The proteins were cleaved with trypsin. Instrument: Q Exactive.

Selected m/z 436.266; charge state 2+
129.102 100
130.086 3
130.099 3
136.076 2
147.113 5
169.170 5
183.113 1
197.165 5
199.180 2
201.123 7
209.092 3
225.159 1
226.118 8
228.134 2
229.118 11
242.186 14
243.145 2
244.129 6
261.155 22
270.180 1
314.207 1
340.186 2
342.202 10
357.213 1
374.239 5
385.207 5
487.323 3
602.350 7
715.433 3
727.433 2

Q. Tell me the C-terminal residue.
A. K (lysine).

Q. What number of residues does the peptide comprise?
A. It contains 7 residues.

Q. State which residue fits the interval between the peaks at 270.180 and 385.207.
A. Measured gap 115.027 versus residue mass 115.027: a match to aspartate (D).

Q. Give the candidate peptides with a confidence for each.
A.
1. [+57.0215]-VLDLINK, 0.90

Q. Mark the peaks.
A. {"a1": 129.102, "y1-NH3": 130.086, "y1": 147.113, "internal LD-CO": 201.123, "internal IN": 228.134, "internal LD": 229.118, "a2": 242.186, "y2-H2O": 243.145, "y2-NH3": 244.129, "y2": 261.155, "b2": 270.180, "internal LDL": 342.202, "a3": 357.213, "y3": 374.239, "b3": 385.207, "y4": 487.323, "y5": 602.350, "y6": 715.433}